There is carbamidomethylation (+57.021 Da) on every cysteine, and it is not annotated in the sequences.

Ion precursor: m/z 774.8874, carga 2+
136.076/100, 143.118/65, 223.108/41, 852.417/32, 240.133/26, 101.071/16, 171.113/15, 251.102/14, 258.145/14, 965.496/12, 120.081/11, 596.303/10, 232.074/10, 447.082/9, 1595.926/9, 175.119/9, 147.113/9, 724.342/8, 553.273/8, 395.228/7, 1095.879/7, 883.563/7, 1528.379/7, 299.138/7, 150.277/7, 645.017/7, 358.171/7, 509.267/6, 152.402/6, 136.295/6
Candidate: GISYYIGAQSNFTK
Confidence: firm
Competing matches: nothing close
PTMs: none | Calculated monoisotopic mass: 1547.7620 Da | Mass error: -1.1 ppm | Intensity explained: 77% | Bond coverage: 8 of 13 | From protein: Sodium- and chloride-dependent neutral and basic amino acid transporter B(0+) (SLC6A14, Q9UN76) | Species: Homo sapiens | Precursor neutral mass: 1547.760 Da
Annotation: 136.076 [Imm-Y] | 143.118 [a2] | 223.108 [int SY-CO] | 852.417 [y8] | 240.133 [b3-H2O] | 101.071 [Imm-Q] | 171.113 [b2] | 251.102 [int SY] | 258.145 [b3] | 965.496 [y9] | 120.081 [Imm-F] | 596.303 [y5] | 147.113 [y1] | 395.228 [y3] | 509.267 [y4]

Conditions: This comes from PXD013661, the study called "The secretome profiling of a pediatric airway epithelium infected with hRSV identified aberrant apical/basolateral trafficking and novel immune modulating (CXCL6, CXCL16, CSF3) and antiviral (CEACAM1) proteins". The sample comes from Homo sapiens. Secretome of well-differentiated pediatric bronchial epithelial cultures was profiled after hRSV infection or mock infection. Apical and basolateral secretions were collected at 96 hours post-infection from cultures of three donors and compared by label-free proteomics. TCA/acetone precipitation, RapiGest, reduction/alkylation, trypsin digestion, C18 stage-tip desalting; nanoLC (C18, 90 min gradient) on Q Exactive, data-dependent HCD, label-free. The sample: material: well-differentiated pediatric bronchial epithelial cell culture secretome; time: 96 hours post-infection. Cleavage enzyme: trypsin. The instrument was Q Exactive, and the fragmentation method was HCD.